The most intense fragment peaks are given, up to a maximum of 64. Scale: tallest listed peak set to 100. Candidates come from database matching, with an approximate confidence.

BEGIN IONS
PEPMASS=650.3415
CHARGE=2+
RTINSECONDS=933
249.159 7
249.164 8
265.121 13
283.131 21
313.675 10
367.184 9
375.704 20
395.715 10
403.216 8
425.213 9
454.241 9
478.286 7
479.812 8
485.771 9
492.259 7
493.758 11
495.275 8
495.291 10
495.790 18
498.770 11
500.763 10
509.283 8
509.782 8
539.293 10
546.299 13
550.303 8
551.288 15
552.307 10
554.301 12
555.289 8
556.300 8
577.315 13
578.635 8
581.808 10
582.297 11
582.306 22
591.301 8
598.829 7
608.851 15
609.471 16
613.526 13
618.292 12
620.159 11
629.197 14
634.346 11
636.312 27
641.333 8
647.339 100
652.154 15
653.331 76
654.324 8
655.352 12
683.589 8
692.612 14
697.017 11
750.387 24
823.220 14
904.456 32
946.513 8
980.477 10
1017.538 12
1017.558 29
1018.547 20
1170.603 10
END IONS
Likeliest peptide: NPKNQAPPGLYT
Assignment confidence: secure, 99%
Intensity explained: 45%; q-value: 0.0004; Taxon: Mus musculus; Measured neutral mass: 1298.668 Da; Stretches of unproven order: N1-N4, P8-G9, Y11-T12
Identified fragments:
283.13 → y2 +YT
647.34 → y6
454.24 → b4
582.30 → b5 +Q
653.33 → b6 +A
750.39 → b7 +P
375.70 → b7(2+)
904.46 → b9 +PG
1017.54 → b10 +L
509.28 → b10(2+)
265.12 → y2-H2O
636.31 → b6-NH3
367.18 → b7-NH3(2+)
500.76 → b10-NH3(2+)
581.81 → b11-H2O(2+)
554.30 → a5
641.33 → prec-H2O(2+)
539.29 → int PKNQA
509.78 → b10(2+) isotope

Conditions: Sample: Mus musculus. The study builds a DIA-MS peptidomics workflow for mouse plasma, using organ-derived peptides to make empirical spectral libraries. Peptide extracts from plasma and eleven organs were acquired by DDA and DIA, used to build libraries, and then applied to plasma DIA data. Sample conditions: material: liver; extract: endogenous peptide extract. There was no protease digestion in this experiment. The mass spectrometer used for acquisition was timsTOF HT.